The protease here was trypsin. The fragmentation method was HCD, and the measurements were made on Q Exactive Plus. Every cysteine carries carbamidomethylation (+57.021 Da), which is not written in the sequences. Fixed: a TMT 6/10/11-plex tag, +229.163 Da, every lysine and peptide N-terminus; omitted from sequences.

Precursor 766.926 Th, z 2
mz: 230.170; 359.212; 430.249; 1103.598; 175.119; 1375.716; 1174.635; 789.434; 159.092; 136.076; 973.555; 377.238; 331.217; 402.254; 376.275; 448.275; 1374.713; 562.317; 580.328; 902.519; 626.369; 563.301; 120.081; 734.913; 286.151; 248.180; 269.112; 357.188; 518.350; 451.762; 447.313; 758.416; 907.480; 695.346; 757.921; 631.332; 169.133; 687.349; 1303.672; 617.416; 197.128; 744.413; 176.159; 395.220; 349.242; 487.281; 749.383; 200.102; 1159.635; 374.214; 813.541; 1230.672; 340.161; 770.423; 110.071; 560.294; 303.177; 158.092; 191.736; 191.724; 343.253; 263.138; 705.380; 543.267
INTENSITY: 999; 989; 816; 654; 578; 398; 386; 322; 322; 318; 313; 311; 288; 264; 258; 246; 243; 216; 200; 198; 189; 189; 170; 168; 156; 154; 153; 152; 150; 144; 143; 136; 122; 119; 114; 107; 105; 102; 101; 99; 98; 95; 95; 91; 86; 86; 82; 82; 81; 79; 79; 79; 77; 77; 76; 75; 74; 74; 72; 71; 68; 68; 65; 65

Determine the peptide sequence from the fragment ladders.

Precursor record: m/z 766.926 | charge 2+ | neutral mass 1531.837 Da.

y ions: C-terminus first, starting mass water plus a proton (19.018):
y1 175.119: +156.101 = R
y2 303.177: +128.058 = Q
y3 374.214: +71.037 = A
y4 560.294: +186.080 = W
y5 631.332: +71.038 = A
y6 744.413: +113.081 = L/I
y7 907.480: +163.067 = Y
y9 1103.598: +196.118 = perhaps P + V (order unknown)
y10 1174.635: +71.037 = A
Going from the last y ion to the whole peptide (MH+): 358.21 = E with the terminal +229.16

b ions in order from the N-terminus, measured from a proton (1.007):
b1 359.212: +358.205 = E with the terminal +229.16
b2 430.249: +71.037 = A
b4 626.369: +196.120 = perhaps P + V (order unknown)
b5 789.434: +163.065 = Y
b6 902.519: +113.085 = L/I
b7 973.555: +71.036 = A
b8 1159.635: +186.080 = W
b9 1230.672: +71.037 = A
Remainder from the last b ion to MH+ minus water: 284.16 = perhaps Q + R (order unknown)

Reading, N- to C-terminus: EA[gap 196.120]YLAWAQR (unresolved stretches are given as masses). Read L as L or I.

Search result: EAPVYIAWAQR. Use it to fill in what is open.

The gap of 196.120 is PV, calculated 196.121.
Total: 1531.835 Da calculated, 1531.837 Da from the precursor.

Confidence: 0.99
What each peak is: 136.08 is immonium Y; 158.09 is y1-NH3; 159.09 is immonium W; 169.13 is internal-PV-CO; 175.12 is y1; 197.13 is internal-PV; 200.10 is internal-AQ; 230.17 is whole tag; 263.14 is internal-VY; 286.15 is y2-NH3; 303.18 is y2; 331.22 is a1; 357.19 is y3-NH3; 359.21 is b1; 374.21 is y3; 402.25 is a2; 430.25 is b2; 543.27 is y4-NH3; 560.29 is y4; 626.37 is b4; 631.33 is y5; 744.41 is y6; 757.92 is prec-H2O++; 758.42 is prec-NH3++; 789.43 is b5; 902.52 is b6; 907.48 is y7; 973.56 is b7; 1103.60 is y9; 1159.64 is b8; 1174.64 is y10; 1230.67 is b9